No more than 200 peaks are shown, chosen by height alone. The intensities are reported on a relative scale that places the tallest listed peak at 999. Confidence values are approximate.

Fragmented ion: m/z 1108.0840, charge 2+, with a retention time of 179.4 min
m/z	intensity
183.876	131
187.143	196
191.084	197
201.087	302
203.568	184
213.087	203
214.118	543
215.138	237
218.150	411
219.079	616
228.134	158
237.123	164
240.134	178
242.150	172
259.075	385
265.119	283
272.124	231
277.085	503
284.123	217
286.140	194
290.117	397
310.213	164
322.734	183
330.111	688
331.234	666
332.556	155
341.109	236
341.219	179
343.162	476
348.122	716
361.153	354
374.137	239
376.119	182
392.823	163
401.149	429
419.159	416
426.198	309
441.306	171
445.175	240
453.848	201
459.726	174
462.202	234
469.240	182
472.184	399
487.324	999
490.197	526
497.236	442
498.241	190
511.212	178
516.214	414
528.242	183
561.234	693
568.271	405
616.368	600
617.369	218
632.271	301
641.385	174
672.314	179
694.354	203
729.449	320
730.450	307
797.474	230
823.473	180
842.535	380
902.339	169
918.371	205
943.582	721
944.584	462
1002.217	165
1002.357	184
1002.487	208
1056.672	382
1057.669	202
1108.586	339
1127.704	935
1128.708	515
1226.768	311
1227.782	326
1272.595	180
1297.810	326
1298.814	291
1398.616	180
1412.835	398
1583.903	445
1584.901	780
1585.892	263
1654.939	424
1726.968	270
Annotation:
| m/z | ion |
|---|---|
| 487.324 | y5 |
| 1127.704 | y11 |
| 1584.901 | y16 M+1 |
| 943.582 | y9 |
| 348.122 | int. AEM[+15.9949] |
| 561.234 | b6 |
| 330.111 | int. AEM[+15.9949]-18 |
| 331.234 | y3 |
| 219.079 | int. M[+15.9949]A |
| 616.368 | y6 |
| 214.118 | b3 |
| 490.197 | b5 |
| 1128.708 | y11 M+1 |
| 277.085 | int. EM[+15.9949] |
| 343.162 | b4 |
| 944.584 | y9 M+1 |
| 1583.903 | y16 |
| 497.236 | b6-64 |
| 1654.939 | y17 |
| 419.159 | int. AAEM[+15.9949] |
| 218.150 | y2 |
| 568.271 | b7-64 |
| 472.184 | b5-18 |
| 1412.835 | y14 |
| 290.117 | int. M[+15.9949]AA |
| 259.075 | int. EM[+15.9949]-18 |
| 1056.672 | y10 |
| 842.535 | y8 |
| 1227.782 | y12 M+1 |
| 1297.810 | y13 |
| 729.449 | y7 |
| 1226.768 | y12 |
| 426.198 | b5-64 |
| 730.450 | y7 M+1 |
| 201.087 | int. AE |
| 632.271 | b7 |
| 1298.814 | y13 M+1 |
| 1585.892 | y16 M+2 |
| 215.138 | int. IT |
| 462.202 | a5 |
| 272.124 | int. AAE |
| 617.369 | y6 M+1 |
| 918.371 | b10 |
| 1057.669 | y10 M+1 |
| 191.084 | int. M[+15.9949]A-28 |
| 187.143 | int. IT-28 |
| 286.140 | int. DAV |
| 498.241 | b6-64 M+1 |
| 1272.595 | b14 |
| 341.219 | int. GVLA |
| 242.150 | int. AVA |
| 441.306 | int. ITLL |
Match: AAAEM[+15.9949]AAGNDAVAITLLEGVLAK
Reliability: 99%
Chemical formula: C95H163N25O33S | Bond coverage: 17 of 22 | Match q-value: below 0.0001 | Observed mass: 2214.153 Da

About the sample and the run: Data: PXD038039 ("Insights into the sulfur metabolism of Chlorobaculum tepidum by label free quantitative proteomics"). The biological material was derived from Chlorobaculum tepidum TLS. Sample conditions: material: whole cell lysate; time: 20 hours post incubation. Protease: trypsin. Frag. method: HCD.